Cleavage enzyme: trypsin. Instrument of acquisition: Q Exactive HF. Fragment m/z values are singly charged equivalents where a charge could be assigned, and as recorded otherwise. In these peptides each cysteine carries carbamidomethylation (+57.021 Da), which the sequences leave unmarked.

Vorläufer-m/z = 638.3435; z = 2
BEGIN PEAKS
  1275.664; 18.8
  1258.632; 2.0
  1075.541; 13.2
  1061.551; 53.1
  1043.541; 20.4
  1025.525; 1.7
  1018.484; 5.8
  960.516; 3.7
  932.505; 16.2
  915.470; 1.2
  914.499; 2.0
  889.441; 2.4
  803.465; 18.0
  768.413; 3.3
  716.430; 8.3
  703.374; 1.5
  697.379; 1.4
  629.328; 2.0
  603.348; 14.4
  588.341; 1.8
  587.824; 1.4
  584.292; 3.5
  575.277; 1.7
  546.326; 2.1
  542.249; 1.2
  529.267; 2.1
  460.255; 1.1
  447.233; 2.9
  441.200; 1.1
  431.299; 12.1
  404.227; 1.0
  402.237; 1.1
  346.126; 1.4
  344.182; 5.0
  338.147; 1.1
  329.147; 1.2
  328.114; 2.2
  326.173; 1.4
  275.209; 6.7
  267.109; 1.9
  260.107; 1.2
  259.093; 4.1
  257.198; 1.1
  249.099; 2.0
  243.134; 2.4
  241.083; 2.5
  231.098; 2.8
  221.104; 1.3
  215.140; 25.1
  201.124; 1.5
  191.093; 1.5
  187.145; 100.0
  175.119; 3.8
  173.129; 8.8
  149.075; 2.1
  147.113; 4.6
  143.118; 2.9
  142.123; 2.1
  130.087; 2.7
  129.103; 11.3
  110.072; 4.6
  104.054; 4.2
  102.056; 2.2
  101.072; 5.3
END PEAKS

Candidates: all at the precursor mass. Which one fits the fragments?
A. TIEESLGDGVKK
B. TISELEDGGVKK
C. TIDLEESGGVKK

Best fit: A
The matched b and y ions number 13 for A, 7 for B and 6 for C.

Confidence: secure, 99%
Assignments: immonium E 102.056; y1-H2O 129.103; y1-NH3 130.087; y1 147.113; internal SL-CO 173.129; a2 187.145; internal SL 201.124; b2 215.140; internal EE-CO 231.098; internal EE-H2O 241.083; internal IE 243.134; y2-H2O 257.198; internal EE 259.093; y2 275.209; b3-H2O 326.173; internal EES-H2O 328.114; internal GDGV 329.147; b3 344.182; internal EES 346.126; y8 2+ 402.237; y4 431.299; b5-H2O 542.249; y5 546.326; y11 2+ 587.824; y6 603.348; y7 716.430; y8 803.465; y9-H2O 914.499; y9 932.505; y10-H2O 1043.541; y10 1061.551